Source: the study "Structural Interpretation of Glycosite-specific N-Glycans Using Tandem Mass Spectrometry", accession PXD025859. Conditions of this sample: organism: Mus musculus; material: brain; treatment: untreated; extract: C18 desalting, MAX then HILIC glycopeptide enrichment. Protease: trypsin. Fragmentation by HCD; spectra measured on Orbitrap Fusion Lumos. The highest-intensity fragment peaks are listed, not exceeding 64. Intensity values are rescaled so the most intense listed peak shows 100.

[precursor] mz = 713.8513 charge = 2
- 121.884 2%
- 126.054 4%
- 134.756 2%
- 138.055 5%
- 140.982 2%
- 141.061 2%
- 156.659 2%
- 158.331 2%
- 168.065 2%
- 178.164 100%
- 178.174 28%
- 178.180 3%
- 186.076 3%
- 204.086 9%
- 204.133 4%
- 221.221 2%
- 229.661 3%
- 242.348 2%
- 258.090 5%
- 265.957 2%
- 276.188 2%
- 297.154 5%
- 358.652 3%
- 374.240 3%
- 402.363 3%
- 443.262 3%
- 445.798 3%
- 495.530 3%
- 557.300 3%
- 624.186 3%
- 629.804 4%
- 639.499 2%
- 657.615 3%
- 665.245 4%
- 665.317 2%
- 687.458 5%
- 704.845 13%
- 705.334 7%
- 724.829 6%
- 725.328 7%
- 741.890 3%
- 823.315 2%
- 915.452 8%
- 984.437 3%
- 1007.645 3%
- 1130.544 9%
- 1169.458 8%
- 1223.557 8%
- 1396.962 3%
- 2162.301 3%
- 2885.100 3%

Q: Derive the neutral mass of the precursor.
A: 1425.688 Da. Working: subtract the proton mass 1.00728 from the m/z, then multiply by 2.

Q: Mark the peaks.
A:
204.133,y(2) +GK
443.262,y(5) +PAA
557.300,y(7) +GG
915.452,y(10) +TQE
1130.544,y(12) +SQ
629.804,y(13)^2+ +Q
665.317,y(14)^2+ +A
297.154,b(3) +PAQ
984.437,b(10)
1223.557,b(13) +PAA
704.845,parent-18^2+
705.334,parent-17^2+

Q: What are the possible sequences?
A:
1. PAQSQTQEGGPAAGK (0.99)